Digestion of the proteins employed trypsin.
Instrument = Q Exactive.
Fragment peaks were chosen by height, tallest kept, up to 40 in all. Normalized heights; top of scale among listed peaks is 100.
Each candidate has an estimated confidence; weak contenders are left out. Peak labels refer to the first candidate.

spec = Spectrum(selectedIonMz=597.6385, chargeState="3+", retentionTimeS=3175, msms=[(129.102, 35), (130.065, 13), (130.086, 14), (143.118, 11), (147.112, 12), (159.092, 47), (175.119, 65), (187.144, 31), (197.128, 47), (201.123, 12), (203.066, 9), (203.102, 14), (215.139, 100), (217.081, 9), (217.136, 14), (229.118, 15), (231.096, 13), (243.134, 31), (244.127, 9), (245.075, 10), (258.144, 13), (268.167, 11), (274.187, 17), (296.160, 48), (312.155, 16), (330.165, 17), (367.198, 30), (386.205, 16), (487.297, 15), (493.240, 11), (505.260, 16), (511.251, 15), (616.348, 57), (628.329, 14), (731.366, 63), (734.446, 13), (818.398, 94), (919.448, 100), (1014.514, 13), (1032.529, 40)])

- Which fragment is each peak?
  175.119,y(1)
203.066,SD internal
215.139,a(2)
217.081,DE-28 internal
243.134,b(2)
244.127,SGV internal
245.075,DE internal
274.187,y(2)
296.160,b(3)-18
367.198,b(4)-18
487.297,y(4)
511.251,b(6)-18
628.329,b(7)
731.366,y(6)
818.398,y(7)
919.448,y(8)
1014.514,y(9)-18
1032.529,y(9)

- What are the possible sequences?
  ELAASGVMLTSDENVVR 0.99

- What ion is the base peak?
  m/z 919.448 is y(8): the last 8 residues (TSDENVVR), charge 1+.

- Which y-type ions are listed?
  y1, y2, y4, y6, y7, y8 and y9.

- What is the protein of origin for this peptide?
  Protein HflK (hflK, P0ABC8), residues 142 to 158.

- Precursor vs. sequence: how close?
  The mass error is +3.2 ppm, as the calculated m/z is 597.6366.